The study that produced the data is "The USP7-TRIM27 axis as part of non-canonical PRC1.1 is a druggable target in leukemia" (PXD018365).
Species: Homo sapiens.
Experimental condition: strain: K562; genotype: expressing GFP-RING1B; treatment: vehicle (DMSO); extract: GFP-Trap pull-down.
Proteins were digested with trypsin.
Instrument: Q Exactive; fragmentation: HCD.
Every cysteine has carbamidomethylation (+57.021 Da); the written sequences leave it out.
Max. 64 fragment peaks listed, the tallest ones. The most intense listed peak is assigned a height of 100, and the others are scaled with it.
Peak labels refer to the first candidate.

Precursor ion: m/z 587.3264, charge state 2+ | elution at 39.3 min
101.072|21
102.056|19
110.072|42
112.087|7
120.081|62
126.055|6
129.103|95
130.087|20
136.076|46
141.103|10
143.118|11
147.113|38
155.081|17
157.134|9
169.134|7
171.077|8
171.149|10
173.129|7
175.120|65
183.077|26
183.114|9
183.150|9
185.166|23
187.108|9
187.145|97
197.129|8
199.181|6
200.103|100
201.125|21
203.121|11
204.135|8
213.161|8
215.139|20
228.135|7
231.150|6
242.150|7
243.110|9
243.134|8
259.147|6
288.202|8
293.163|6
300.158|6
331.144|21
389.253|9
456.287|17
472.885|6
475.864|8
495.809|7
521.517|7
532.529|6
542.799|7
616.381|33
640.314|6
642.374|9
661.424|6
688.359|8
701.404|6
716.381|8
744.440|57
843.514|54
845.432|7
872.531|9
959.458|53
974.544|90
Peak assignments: 101.07 = Imm-Q; 112.09 = Imm-R-NH3; 175.12 = y1; 183.08 = b2-NH3; 200.10 = b2; 288.20 = y2; 331.14 = b3; 389.25 = y3; 542.80 = y9-H2O 2+; 616.38 = y5; 744.44 = y6; 843.51 = y7; 974.54 = y8
Candidate: AQMVQNLTLR (99%)
Formula: C49H88N16O15S
Error: +4.0 ppm
Matched intensity: 37%
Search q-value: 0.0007
From protein: Isoform 4 of Polyhomeotic-like protein 2 (PHC2, Q8IXK0-4)
Protein positions: 190-199
Taxon: Homo sapiens
Neutral mass: 1172.638 Da